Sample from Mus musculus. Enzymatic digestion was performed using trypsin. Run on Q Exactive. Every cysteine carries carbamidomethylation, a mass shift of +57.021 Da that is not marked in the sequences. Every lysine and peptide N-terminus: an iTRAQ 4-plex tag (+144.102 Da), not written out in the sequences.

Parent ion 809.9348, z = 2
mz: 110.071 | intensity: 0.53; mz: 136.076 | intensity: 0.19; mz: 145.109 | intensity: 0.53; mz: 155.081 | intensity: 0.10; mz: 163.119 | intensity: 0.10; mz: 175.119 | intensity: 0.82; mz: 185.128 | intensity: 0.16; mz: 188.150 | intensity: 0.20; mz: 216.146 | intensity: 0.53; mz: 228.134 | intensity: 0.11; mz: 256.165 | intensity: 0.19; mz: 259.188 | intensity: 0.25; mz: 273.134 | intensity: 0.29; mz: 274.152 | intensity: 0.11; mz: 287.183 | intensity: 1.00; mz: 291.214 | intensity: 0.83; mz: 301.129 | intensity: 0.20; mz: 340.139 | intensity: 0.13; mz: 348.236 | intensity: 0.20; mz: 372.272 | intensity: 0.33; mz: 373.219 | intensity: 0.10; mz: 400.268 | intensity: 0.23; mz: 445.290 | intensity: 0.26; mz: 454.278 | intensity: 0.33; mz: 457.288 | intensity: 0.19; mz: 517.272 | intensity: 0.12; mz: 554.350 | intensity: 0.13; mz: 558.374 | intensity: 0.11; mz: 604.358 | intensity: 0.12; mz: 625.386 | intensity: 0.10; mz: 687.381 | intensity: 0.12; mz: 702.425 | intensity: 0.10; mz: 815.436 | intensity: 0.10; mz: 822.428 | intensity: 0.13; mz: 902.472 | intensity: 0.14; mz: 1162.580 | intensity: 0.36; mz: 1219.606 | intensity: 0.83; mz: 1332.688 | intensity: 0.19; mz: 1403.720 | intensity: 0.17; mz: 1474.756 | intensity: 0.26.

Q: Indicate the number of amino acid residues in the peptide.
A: Its length is 14 residues.

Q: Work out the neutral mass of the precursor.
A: With 1.00728 as the proton mass, (m/z − 1.00728) × 2 = 1617.855 Da.

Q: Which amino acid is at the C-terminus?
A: Arginine, i.e. R.

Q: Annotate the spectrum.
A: 175.119 y1, 517.272 y4, 687.381 y6, 815.436 y7, 902.472 y8, 1162.580 y10, 1219.606 y11, 1332.688 y12, 1403.720 y13, 216.146 b1, 287.183 b2, 400.268 b3, 457.288 b4, 188.150 a1, 259.188 a2, 372.272 a3, 155.081 int. GP, 185.128 int. AI, 228.134 int. VQ, 136.076 imm. Y, 145.109 whole tag

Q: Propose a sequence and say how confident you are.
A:
1. AAIGPYSQAVQVDR: firm

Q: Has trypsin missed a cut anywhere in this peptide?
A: It has none.

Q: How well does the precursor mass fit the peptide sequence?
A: The computed m/z is 809.9371; the error is therefore -2.8 ppm.

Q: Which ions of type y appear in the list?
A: y1, y4, y6, y7, y8, y10, y11, y12 and y13.

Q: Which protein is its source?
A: 2-iminobutanoate/2-iminopropanoate deaminase (Rida, P52760), residues 16 to 29.